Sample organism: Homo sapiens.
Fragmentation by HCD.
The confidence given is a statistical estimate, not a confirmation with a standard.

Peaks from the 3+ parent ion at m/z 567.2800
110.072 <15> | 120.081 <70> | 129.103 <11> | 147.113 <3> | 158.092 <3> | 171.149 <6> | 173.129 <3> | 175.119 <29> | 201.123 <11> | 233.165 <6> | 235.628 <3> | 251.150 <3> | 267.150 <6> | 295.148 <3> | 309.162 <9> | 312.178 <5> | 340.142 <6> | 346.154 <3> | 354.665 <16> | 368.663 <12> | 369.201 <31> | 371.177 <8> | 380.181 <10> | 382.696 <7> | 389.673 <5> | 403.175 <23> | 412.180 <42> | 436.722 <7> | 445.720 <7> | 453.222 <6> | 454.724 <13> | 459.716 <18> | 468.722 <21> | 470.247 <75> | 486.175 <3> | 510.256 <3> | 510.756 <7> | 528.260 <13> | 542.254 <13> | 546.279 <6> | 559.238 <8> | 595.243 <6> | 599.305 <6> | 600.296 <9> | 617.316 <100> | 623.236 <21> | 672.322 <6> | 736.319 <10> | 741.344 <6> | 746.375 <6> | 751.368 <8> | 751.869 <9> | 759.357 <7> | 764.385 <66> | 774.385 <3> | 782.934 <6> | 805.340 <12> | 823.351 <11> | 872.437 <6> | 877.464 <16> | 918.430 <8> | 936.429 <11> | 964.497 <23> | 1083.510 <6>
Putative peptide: GGSM[Oxidation]HHLSLFFTGHR
P(correct): 90%
Modifications: oxidation on M4
Monoisotopic mass: 1698.8049 Da
Precursor mass error: +7.8 ppm
Matched intensity: 82%
Protein: Regulator of G-protein signaling 3 (RGS3, P49796)
Location: 990-1004
Organism: Homo sapiens
Order taken from the database: G1-H5
Assigned peaks:
y_1	175.12
y_2	312.18
y_3	369.20
y_4	470.25
y_4^2	235.63
y_5	617.32
y_5^2	309.16
y_6	764.39
y_6^2	382.70
y_7	877.46
y_8	964.50
b_5	486.18
b_6	623.24
b_7	736.32
b_7^2	368.66
b_8	823.35
b_8^2	412.18
b_9	936.43
b_9^2	468.72
b_10	1083.51
b_10^2	542.25
y_1-NH3	158.09
y_2-NH3	295.15
y_4-NH3	453.22
y_5-H2O	599.31
y_5-NH3	600.30
y_6-H2O	746.38
b_6-CH4SO	559.24
b_7-CH4SO	672.32
b_8-CH4SO	759.36
b_8-H2O	805.34
b_8-H2O^2	403.18
b_9-CH4SO	872.44
b_9-H2O	918.43
b_9-H2O^2	459.72
a_6	595.24
LS-CO internal	173.13
LS internal	201.12
HL internal	251.15
imm. H	110.07
imm. F	120.08